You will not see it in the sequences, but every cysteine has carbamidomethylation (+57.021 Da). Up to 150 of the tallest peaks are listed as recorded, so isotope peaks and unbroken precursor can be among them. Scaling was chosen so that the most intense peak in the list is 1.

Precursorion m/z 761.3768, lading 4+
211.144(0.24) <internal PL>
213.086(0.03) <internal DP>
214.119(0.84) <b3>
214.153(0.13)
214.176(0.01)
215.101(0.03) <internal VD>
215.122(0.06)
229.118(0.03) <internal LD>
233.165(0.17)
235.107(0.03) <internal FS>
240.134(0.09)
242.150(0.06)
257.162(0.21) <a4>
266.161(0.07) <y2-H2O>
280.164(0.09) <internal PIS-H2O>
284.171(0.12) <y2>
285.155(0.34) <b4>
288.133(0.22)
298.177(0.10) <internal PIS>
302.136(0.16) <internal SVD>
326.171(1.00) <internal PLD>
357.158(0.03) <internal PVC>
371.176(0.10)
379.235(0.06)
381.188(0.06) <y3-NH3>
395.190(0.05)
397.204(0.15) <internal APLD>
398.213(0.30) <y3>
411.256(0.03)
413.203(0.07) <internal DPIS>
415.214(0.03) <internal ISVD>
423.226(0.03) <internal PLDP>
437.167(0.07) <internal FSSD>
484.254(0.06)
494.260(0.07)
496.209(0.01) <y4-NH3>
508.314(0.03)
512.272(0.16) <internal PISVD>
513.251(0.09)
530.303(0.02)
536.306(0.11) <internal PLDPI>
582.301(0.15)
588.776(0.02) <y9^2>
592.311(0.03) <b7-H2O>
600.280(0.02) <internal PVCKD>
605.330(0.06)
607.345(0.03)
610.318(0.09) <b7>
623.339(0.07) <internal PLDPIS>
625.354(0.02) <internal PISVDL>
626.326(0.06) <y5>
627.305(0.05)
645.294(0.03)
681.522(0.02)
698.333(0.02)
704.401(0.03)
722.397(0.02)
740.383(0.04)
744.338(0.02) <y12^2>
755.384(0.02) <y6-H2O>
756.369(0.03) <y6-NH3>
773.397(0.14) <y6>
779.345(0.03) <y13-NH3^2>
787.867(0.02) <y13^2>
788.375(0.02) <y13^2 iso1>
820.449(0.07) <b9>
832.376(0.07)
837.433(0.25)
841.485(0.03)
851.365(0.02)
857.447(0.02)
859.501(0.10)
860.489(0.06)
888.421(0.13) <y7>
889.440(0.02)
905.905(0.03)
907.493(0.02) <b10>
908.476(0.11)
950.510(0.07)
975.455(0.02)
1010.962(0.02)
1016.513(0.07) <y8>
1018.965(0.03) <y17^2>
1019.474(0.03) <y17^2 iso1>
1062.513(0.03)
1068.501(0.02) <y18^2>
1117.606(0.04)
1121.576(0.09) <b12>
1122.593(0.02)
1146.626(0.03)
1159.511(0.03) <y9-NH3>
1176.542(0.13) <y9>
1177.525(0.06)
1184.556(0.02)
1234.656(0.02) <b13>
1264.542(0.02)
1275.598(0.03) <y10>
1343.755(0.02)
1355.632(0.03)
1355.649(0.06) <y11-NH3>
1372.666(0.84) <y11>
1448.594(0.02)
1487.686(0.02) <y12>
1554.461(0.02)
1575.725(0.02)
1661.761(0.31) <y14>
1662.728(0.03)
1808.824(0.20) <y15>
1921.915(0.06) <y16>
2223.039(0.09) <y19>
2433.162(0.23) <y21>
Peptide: GGVAPLDPISVDLFSSDPVCKDFLDNHK
Confidence in the match: firm, 99%
Mods: only the fixed ones; Precursor error: -0.8 ppm; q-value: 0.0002

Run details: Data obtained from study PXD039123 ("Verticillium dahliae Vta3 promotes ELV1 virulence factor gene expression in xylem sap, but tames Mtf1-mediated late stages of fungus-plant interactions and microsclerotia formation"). Species: Verticillium dahliae JR2. Enzyme used for proteolysis: trypsin. The mass spectrometer was Q Exactive HF. Charge deconvolution was applied to those fragments whose charge was readable.